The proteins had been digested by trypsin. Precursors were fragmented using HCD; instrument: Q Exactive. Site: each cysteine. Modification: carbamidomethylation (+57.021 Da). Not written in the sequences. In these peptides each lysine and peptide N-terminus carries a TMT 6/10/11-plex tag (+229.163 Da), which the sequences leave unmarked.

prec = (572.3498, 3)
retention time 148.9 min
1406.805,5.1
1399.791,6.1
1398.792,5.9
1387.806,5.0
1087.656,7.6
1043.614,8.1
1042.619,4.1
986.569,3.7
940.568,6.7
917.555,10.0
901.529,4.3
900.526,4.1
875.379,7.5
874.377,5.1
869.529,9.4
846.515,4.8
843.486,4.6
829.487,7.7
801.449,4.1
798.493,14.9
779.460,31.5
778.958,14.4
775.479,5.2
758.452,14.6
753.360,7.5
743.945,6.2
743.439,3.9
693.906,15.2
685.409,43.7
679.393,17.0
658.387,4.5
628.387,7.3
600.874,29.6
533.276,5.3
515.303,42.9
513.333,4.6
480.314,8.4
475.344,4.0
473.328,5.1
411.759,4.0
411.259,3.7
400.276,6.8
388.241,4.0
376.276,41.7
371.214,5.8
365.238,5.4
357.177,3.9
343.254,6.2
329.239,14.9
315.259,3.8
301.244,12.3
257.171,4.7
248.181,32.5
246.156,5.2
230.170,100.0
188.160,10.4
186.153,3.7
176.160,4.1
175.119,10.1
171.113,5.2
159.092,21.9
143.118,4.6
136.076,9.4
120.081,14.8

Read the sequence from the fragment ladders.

The precursor m/z of 572.3498 at charge 3+ translates to a neutral mass of 1714.028 Da.

y ladder, read from the C-terminal end, beginning with water plus a proton (19.018):
y1 376.276: +357.258 = K(+229.16)
y? 775.479: +399.203 = residues not identified by this step
y? 846.515: +71.036 = A
y? 917.555: +71.040 = A
y? 1087.656: +170.101 = a gap (could be A + V, or G + L/I, in either order)
How far from the last y ion to MH+? 627.38 = residues not identified by this step

From the N-terminus, the b series, with one proton (1.007) as its origin:
b1 329.239: +328.232 = V with the terminal +229.16
b2 400.276: +71.037 = A
b3 515.303: +115.027 = D
b4 628.387: +113.084 = L/I
b5 685.409: +57.022 = G
b6 798.493: +113.084 = L/I
b7 869.529: +71.036 = A
b8 940.568: +71.039 = A

That gives VADLGLAA(399.203 Da)K; these steps do not settle the rest. Read L as L or I.

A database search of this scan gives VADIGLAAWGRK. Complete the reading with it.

WGR accounts for the 399.203 gap (calc. 399.202).
Calculated mass 1714.030 Da; observed 1714.028 Da.

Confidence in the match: 99%
Peak labels:
143.118 internal-IG-CO
159.092 immonium W
171.113 internal-IG
230.170 whole tag
301.244 a1
329.239 b1
357.177 internal-ADIG
376.276 y1
388.241 y4²⁺
400.276 b2
515.303 b3
600.874 y9²⁺
628.387 b4
658.387 y10²⁺
685.409 b5
693.906 y11²⁺
758.452 y4-NH3
775.479 y4
798.493 b6
829.487 y5-NH3
846.515 y5
869.529 b7
900.526 y6-NH3
901.529 y6-NH3 13C
917.555 y6
940.568 b8
1087.656 y8